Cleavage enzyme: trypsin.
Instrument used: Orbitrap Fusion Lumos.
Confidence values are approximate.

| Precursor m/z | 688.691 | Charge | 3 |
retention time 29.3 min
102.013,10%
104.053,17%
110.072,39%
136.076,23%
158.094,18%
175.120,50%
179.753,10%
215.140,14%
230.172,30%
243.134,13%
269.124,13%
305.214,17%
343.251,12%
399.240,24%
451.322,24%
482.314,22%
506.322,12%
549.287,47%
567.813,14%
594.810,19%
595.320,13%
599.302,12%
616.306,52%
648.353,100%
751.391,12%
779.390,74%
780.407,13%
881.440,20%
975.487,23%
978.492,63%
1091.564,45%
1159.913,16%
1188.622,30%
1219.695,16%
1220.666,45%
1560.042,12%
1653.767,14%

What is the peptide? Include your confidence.
1. (+304.21)-DEVMPPPLQHPQTDR | almost certain

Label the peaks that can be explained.
mz,ion
104.05,imm. M
110.07,imm. H
158.09,y1-NH3
175.12,y1
305.21,intact tag
549.29,b2
594.81,y10 2+
616.31,y5
648.35,b3
779.39,b4
881.44,y7
1091.56,y9
1188.62,y10

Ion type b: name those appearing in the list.
b2, b3 and b4.

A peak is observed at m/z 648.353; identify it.
m/z 648.353 is identified as b3, representing the first 3 residues (DEV), charge 1+.

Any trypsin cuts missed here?
Missed cleavages: none.